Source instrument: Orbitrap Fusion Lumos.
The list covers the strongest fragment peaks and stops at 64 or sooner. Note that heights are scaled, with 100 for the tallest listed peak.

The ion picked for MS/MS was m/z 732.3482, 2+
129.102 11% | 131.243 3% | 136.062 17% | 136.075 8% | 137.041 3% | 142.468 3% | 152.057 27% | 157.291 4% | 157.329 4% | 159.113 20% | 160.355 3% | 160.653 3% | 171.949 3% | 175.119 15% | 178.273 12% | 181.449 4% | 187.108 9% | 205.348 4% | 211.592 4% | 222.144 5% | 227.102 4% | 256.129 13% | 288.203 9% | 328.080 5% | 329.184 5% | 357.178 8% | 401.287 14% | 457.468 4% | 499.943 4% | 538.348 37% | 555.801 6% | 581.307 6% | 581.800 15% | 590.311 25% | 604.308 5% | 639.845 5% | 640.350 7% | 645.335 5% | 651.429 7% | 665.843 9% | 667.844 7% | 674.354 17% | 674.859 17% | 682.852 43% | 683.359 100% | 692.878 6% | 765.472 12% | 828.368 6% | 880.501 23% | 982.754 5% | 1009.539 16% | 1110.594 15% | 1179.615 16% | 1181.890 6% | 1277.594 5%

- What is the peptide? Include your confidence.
  SVS(+79.97)TEDNIHLLR (confidence 99%)

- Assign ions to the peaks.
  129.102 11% [?] | 131.243 3% [?] | 136.062 17% [?] | 136.075 8% [?] | 137.041 3% [?] | 142.468 3% [?] | 152.057 27% [?] | 157.291 4% [?] | 157.329 4% [?] | 159.113 20% [a2] | 160.355 3% [?] | 160.653 3% [?] | 171.949 3% [?] | 175.119 15% [y1] | 178.273 12% [?] | 181.449 4% [?] | 187.108 9% [b2] | 205.348 4% [?] | 211.592 4% [?] | 222.144 5% [?] | 227.102 4% [?] | 256.129 13% [b3-H3PO4] | 288.203 9% [y2] | 328.080 5% [?] | 329.184 5% [?] | 357.178 8% [b4-H3PO4] | 401.287 14% [y3] | 457.468 4% [?] | 499.943 4% [?] | 538.348 37% [y4] | 555.801 6% [y9(2+)] | 581.307 6% [?] | 581.800 15% [?] | 590.311 25% [y10-H3PO4(2+)] | 604.308 5% [?] | 639.845 5% [y11-H3PO4(2+)] | 640.350 7% [y11-H3PO4(2+) 13C] | 645.335 5% [?] | 651.429 7% [y5] | 665.843 9% [?] | 667.844 7% [?] | 674.354 17% [?] | 674.859 17% [?] | 682.852 43% [?] | 683.359 100% [p-H3PO4(2+)] | 692.878 6% [?] | 765.472 12% [y6] | 828.368 6% [b8-H3PO4] | 880.501 23% [y7] | 982.754 5% [?] | 1009.539 16% [y8] | 1110.594 15% [y9] | 1179.615 16% [y10-H3PO4] | 1181.890 6% [?] | 1277.594 5% [y10]

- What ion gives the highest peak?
  The identity of the m/z 683.359 peak is p-H3PO4(2+): the whole peptide after loss of phosphoric acid.

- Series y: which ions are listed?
  y1, y2, y3, y4, y5, y6, y7, y8, y9 and y10.